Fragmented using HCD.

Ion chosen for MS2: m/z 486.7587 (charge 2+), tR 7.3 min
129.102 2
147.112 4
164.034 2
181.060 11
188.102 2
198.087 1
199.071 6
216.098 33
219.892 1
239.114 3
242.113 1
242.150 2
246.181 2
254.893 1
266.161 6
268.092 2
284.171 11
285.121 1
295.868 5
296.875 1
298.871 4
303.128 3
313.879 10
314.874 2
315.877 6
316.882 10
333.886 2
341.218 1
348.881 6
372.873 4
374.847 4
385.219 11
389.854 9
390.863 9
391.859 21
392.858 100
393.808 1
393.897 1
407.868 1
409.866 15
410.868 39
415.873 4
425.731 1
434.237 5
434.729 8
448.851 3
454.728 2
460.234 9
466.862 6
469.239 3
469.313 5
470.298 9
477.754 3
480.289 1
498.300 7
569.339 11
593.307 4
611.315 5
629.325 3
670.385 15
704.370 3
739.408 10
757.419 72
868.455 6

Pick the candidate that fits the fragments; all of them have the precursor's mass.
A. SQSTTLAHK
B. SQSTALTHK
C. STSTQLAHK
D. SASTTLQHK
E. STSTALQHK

Result: B, SQSTALTHK.

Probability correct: 0.99
Explained peaks: {"y1-H2O": 129.10, "y1": 147.11, "a2": 188.10, "b2-H2O": 198.09, "b2-NH3": 199.07, "b2": 216.10, "y2-H2O": 266.16, "y2": 284.17, "b3-H2O": 285.12, "b3": 303.13, "y3": 385.22, "y8-H2O++": 434.24, "y8-NH3++": 434.73, "precursor-H2O++": 477.75, "y4-H2O": 480.29, "y4": 498.30, "y5": 569.34, "y6": 670.39, "y7-H2O": 739.41, "y7": 757.42, "y8-NH3": 868.46}